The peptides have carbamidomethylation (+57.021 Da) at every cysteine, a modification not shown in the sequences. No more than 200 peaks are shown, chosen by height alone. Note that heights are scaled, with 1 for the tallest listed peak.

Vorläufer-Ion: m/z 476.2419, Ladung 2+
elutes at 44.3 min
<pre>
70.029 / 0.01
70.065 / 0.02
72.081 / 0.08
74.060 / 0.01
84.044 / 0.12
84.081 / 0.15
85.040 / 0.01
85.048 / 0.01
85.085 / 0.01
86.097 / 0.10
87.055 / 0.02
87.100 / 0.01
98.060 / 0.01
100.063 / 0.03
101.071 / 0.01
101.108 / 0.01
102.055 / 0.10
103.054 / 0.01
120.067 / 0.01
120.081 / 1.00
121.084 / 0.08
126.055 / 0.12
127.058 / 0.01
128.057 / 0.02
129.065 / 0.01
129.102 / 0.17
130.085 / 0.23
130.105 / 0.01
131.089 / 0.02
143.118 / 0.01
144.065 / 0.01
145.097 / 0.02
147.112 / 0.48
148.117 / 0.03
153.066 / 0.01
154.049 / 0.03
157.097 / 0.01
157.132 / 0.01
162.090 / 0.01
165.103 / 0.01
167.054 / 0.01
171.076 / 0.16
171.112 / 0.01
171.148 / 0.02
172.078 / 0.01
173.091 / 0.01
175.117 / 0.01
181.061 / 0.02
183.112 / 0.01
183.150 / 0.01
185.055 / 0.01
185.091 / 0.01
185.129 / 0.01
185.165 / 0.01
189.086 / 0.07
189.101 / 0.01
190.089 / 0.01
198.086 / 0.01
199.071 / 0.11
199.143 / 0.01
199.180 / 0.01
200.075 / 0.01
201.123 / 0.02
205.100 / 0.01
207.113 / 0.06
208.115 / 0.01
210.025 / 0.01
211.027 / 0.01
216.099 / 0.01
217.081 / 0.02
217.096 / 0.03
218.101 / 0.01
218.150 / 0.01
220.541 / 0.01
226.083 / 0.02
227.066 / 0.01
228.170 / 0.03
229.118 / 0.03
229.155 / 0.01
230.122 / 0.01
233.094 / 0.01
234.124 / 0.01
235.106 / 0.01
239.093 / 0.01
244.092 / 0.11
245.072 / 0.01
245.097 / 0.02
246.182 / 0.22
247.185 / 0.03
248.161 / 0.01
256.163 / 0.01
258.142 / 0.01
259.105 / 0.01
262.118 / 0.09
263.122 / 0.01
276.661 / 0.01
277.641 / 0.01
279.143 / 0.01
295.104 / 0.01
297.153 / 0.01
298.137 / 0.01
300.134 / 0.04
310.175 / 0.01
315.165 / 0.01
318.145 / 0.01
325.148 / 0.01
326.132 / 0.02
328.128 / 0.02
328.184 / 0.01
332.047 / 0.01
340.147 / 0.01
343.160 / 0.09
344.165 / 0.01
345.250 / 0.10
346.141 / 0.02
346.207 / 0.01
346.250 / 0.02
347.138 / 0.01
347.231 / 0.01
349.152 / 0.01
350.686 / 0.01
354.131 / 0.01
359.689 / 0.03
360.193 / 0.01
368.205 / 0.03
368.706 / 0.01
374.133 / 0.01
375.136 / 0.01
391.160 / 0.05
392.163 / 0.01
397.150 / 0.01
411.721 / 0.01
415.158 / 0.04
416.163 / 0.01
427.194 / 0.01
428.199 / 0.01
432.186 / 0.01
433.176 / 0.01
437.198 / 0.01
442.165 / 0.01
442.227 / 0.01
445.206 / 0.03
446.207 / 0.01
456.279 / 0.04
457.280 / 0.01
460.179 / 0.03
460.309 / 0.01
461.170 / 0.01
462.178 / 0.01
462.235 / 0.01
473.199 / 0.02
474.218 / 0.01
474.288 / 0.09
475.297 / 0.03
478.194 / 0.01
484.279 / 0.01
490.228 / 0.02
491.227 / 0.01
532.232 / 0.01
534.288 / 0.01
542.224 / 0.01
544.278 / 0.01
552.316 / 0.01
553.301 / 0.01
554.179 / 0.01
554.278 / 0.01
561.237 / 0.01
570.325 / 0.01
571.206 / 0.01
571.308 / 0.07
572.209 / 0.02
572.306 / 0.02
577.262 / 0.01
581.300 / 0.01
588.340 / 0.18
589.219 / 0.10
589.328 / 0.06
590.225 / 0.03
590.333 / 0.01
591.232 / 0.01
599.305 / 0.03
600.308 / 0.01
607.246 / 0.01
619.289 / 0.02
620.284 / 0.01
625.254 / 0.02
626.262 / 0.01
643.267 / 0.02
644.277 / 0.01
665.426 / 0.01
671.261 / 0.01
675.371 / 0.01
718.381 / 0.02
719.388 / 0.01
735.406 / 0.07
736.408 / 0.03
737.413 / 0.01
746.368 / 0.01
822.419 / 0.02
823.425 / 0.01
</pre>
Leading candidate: ESFNEVVK
Confidence: very high, 99%
Modifications: none
Mass error: -1.7 ppm
Cleavages seen: 7 of 7
Protein match: H/ACA ribonucleoprotein complex subunit NHP2 (NHP2, P32495)
Organism: Saccharomyces cerevisiae
Observed mass: 950.469 Da
Peak identities: 72.081 Imm-V, 84.044 Imm-E-H2O, 84.081 Imm-K-NH3, 85.048 Imm-E-H2O M+1, 85.085 Imm-K-NH3 M+1, 87.055 Imm-N, 101.108 Imm-K, 102.055 a1, 120.081 Imm-F, 121.084 Imm-F M+1, 129.102 y1-H2O, 130.085 y1-NH3, 130.105 y1-H2O M+1, 131.089 y1-NH3 M+1, 147.112 y1, 148.117 y1 M+1, 171.148 internal VV-CO, 189.086 a2, 190.089 a2 M+1, 199.071 b2-H2O, 199.143 internal VV, 200.075 b2-H2O M+1, 201.123 internal EV-CO, 207.113 internal SF-CO, 208.115 internal SF-CO M+1, 216.099 internal NE-CO, 217.081 b2, 217.096 internal SF-H2O, 218.101 internal SF-H2O M+1, 226.083 internal NE-H2O, 228.170 y2-H2O, 229.118 internal EV, 229.155 y2-NH3, 230.122 internal EV M+1, 234.124 internal FN-CO, 235.106 internal SF, 244.092 internal NE, 245.097 internal NE M+1, 246.182 y2, 247.185 y2 M+1, 262.118 internal FN, 263.122 internal FN M+1, 310.175 internal EVV-H2O, 325.148 internal NEV-H2O, 328.184 internal EVV, 343.160 internal NEV, 344.165 internal NEV M+1, 345.250 y3, 346.141 b3-H2O, 346.250 y3 M+1, 349.152 internal SFN, 359.689 y6-NH3(2+), 360.193 y6-NH3(2+) M+1, 368.205 y6(2+), 368.706 y6(2+) M+1, 391.160 internal FNE, 392.163 internal FNE M+1, 411.721 y7(2+), 442.227 internal NEVV, 456.279 y4-H2O, 457.280 y4-H2O M+1, 460.179 b4-H2O, 461.170 b4-NH3, 474.288 y4, 478.194 b4, 490.228 internal FNEV, 491.227 internal FNEV M+1, 570.325 y5-H2O, 571.308 y5-NH3, 588.340 y5, 589.219 b5-H2O, 590.225 b5-H2O M+1, 591.232 b5-H2O M+2, 607.246 b5, 718.381 y6-NH3, 719.388 y6-NH3 M+1, 735.406 y6, 736.408 y6 M+1, 737.413 y6 M+2, 822.419 y7, 823.425 y7 M+1

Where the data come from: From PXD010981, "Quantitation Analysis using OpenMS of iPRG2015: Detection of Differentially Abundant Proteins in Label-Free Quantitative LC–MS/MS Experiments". Sample organism: Saccharomyces cerevisiae. Experimental condition: strain: S288c (ATCC 204508); material: tryptic digest of whole cells with spiked-in protein digests; spike-in mixture: sample 1. Enzyme: trypsin. Setup: Q Exactive, HCD.